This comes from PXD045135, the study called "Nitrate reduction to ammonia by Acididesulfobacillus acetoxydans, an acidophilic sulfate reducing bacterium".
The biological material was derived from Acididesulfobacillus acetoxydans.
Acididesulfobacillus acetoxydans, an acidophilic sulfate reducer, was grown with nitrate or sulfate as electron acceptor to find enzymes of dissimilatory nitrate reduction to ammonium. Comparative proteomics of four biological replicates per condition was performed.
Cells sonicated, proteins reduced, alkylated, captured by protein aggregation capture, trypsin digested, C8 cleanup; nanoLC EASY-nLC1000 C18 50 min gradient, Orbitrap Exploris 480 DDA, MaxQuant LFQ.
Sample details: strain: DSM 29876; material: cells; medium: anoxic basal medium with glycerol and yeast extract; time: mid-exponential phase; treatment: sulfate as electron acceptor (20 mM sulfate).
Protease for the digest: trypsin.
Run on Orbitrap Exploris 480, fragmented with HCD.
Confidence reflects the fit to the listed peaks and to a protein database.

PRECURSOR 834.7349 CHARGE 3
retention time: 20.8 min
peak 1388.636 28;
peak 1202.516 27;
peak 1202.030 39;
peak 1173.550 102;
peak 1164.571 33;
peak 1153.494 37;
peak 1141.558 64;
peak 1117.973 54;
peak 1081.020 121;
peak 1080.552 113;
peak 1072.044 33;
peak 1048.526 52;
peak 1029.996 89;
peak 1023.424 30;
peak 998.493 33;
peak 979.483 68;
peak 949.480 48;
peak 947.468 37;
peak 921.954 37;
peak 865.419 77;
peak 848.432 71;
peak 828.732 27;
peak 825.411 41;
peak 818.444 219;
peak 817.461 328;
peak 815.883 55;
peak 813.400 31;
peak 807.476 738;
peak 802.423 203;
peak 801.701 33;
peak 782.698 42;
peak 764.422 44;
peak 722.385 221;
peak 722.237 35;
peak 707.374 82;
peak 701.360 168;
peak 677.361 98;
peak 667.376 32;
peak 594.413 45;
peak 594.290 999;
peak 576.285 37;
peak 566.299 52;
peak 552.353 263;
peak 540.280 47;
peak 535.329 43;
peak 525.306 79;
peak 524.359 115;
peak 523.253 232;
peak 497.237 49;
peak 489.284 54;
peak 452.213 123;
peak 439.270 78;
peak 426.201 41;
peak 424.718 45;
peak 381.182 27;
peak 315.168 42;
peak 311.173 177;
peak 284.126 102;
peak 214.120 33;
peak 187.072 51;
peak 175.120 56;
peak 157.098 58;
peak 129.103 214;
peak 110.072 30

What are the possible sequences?
GVGETTDIVNKEM[Oxidation]YTFPDKADR
ID confidence: firm
Next best: -

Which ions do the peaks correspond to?
ion	m/z
a2	129.103
b2	157.098
y1	175.120
b3	214.120
y7^2+	424.718
b5-18	426.201
y4	489.284
y6	701.360
precursor-64^3+	813.400
y13^2+	815.883
precursor-18^3+	828.732
y7	848.432
y14^2+	865.419
y15^2+	921.954
y8	949.480
y16^2+	979.483
y17^2+	1029.996
y20-64^2+	1141.558
y20^2+	1173.550
y11	1388.636

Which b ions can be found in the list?
b2 and b3.

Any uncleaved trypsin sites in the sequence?
After K11 and K19; 2 in total.